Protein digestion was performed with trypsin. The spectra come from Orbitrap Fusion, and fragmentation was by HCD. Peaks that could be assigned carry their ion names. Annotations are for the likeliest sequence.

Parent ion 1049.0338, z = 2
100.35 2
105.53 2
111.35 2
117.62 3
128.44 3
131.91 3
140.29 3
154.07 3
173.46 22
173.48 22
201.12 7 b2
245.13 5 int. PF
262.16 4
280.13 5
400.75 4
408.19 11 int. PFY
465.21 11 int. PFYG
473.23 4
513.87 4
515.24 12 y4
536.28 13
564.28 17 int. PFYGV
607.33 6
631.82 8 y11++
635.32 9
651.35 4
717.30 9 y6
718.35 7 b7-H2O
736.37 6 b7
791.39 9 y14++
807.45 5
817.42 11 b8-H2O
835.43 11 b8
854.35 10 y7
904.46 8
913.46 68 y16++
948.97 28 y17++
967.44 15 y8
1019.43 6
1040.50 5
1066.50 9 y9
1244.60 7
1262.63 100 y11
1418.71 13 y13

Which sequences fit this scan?
- SIAPFYGVPVVLHSDHC[Carbamidomethyl]AK: firm, 99%

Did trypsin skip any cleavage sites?
Zero.

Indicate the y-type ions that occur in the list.
y4, y6, y7, y8, y9, y11, y13, y14, y16 and y17.

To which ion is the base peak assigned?
Ion: y11. m/z: 1262.63. Corresponds to the last 11 residues (PVVLHSDHCAK), charge 1+.

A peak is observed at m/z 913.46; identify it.
Ion: y16++. m/z: 913.46. Corresponds to the last 16 residues (PFYGVPVVLHSDHCAK), charge 2+.